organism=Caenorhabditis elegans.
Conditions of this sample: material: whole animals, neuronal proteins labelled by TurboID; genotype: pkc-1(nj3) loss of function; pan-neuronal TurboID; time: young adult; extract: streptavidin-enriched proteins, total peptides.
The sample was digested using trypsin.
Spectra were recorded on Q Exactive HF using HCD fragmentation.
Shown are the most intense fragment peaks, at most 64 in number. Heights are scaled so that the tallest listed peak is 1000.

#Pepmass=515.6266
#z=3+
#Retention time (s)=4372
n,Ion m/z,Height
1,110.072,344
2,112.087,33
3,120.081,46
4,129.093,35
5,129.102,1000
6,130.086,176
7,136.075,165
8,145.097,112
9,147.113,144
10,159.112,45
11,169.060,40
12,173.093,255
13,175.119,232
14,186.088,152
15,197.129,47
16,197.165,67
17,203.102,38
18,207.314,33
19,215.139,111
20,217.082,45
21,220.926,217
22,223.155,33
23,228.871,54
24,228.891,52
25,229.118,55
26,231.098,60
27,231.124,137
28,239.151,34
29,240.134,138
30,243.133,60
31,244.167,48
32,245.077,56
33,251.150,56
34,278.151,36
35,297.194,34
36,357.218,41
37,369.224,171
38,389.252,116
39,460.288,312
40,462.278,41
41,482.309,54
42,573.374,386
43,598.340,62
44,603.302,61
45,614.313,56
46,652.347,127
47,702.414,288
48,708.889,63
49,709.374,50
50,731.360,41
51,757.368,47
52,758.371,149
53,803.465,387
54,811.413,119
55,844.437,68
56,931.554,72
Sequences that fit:
1. KLDEQKTELATLR 99%
Chemical formula: C66H117N19O23; Calculated monoisotopic mass: 1543.8570 Da; Precursor error: +0.6 ppm; Share of listed intensity explained: 31%; Bonds covered: 10 of 12; Observed mass: 1543.858 Da
Fragment matches:
mz,ion
175.119,y1
389.252,y3
460.288,y4
573.374,y5
702.414,y6
803.465,y7
931.554,y8
652.347,y11++
708.889,y12++
357.218,b3
614.313,b5
112.087,immonium R-NH3